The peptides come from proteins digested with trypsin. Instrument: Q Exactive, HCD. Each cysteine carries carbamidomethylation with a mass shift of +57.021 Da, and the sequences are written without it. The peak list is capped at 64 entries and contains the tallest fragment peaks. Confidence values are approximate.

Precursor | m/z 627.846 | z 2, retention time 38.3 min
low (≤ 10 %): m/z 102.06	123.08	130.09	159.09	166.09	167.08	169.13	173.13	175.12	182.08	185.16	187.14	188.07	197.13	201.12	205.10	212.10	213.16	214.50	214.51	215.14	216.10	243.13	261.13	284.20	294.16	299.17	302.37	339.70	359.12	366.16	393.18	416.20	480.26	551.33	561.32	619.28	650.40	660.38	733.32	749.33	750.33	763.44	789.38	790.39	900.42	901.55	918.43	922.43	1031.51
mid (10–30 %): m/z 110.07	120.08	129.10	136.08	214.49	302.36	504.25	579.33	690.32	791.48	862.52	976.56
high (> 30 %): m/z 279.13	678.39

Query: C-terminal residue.
Tyrosine (Y)

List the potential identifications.
HGVSVVVIANPY (0.99)

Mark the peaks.
110.07 imm(H) | 136.08 imm(Y) | 182.08 y1 | 185.16 int. VI-CO | 212.10 int. NP | 213.16 int. VI | 279.13 y2 | 284.20 int. VIA | 294.16 b3 | 299.17 int. IAN | 339.70 b7²⁺ | 393.18 y3 | 480.26 b5 | 551.33 a6 | 561.32 b6-H2O | 579.33 b6 | 650.40 a7 | 660.38 b7-H2O | 678.39 b7 | 791.48 b8 | 862.52 b9 | 976.56 b10

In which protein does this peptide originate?
Ribonuclease G (C3928_11690, A0A2S6EX17), residues 471 to 482; it is shared, with other genes numbering 6.